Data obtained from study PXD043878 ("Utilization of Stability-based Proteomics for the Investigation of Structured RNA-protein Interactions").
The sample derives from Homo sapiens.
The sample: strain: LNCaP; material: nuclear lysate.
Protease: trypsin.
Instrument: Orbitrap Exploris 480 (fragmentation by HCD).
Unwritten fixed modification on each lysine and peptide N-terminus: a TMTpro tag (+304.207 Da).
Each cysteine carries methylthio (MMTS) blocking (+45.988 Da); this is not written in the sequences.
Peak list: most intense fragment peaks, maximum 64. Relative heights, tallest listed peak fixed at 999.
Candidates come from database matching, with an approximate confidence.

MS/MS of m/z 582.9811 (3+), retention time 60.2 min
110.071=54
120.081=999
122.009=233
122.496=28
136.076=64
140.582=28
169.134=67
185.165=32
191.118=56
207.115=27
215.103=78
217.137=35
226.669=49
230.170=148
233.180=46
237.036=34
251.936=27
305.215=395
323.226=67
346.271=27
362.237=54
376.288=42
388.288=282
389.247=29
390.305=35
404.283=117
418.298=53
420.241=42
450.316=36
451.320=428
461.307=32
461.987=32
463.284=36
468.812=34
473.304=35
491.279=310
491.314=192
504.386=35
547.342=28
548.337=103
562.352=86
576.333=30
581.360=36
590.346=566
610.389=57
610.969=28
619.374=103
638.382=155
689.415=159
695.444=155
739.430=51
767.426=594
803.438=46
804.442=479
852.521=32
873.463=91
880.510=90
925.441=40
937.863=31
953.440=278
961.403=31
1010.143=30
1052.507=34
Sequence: GEVVDCVIMK
Confidence: 99%
Modified residues: only the fixed ones
Mass error: -9.2 ppm
Backbone bonds with an ion: 8 of 9
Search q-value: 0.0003
Source protein: DAZ-associated protein 1 (DAZAP1, Q96EP5)
Measured neutral mass: 1745.921 Da
Termini: one end was not made by the enzyme
Order taken from the database: I8-M9
Ions assigned: 305.215 intact tag, 362.237 b1, 389.247 y4-NH3++, 451.320 y1, 463.284 a2, 491.279 b2, 562.352 a3, 590.346 b3, 689.415 b4, 695.444 y3, 804.442 b5, 925.441 a6, 953.440 b6, 1052.507 b7